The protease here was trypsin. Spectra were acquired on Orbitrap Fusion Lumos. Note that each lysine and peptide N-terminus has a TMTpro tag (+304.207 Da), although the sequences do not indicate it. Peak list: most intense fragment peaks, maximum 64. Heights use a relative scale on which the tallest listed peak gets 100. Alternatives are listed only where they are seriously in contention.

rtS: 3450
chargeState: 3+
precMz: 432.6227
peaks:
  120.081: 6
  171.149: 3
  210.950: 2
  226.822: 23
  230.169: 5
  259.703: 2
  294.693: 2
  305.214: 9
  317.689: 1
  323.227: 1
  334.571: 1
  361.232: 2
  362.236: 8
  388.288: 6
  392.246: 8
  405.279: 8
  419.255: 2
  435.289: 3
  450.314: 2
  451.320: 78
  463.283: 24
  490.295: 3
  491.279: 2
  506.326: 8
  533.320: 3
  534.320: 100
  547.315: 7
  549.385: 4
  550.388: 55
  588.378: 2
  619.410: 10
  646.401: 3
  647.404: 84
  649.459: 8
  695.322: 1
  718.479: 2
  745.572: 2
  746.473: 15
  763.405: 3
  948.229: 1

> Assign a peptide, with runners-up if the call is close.
SAALVVK
Conf.: almost certain
Alternatives: none

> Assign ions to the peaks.
534.320,b3
647.404,b4
451.320,y1
550.388,y2
463.283,b2
746.473,b5
619.410,a4
305.214,intact tag
392.246,b1
649.459,y3
506.326,a3
435.289,a2
718.479,a5

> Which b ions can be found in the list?
b1, b2, b3, b4 and b5.